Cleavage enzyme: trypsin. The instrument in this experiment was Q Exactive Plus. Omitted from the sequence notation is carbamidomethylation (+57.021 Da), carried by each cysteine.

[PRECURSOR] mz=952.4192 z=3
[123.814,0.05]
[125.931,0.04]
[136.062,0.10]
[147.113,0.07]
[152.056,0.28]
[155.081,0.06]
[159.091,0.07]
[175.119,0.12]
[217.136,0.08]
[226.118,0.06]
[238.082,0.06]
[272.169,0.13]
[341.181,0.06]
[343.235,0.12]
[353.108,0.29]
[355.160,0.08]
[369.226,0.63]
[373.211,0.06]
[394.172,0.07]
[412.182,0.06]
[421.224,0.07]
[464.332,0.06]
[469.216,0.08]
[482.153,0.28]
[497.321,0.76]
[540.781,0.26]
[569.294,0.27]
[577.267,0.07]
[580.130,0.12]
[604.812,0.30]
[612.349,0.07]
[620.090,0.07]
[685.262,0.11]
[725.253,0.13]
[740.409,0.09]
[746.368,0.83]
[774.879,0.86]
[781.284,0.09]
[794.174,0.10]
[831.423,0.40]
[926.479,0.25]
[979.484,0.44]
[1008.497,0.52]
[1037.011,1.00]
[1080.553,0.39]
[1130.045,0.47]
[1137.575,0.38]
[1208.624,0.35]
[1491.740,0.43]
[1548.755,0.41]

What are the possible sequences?
QGS(+79.97)DEWGGPAELGPGEAGPGWQDKPPR
Reliability: 99%

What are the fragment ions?
mz,ion
175.12,y1
272.17,y2
369.23,y3
497.32,y4
612.35,y5
740.41,y6
926.48,y7
1080.55,y9
540.78,y9²⁺
1137.58,y10
569.29,y10²⁺
1208.62,y11
604.81,y11²⁺
1491.74,y14
746.37,y14²⁺
1548.76,y15
774.88,y15²⁺
831.42,y16²⁺
1008.50,y20²⁺
1037.01,y21²⁺
1130.05,y22²⁺
580.13,b5-NH3
685.26,b6-H3PO4
155.08,GP internal
226.12,GPA internal
341.18,DKP internal
355.16,GPAE internal
412.18,PGEAG internal
469.22,PGWQ internal
159.09,Imm-W

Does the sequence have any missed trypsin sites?
The peptide contains none.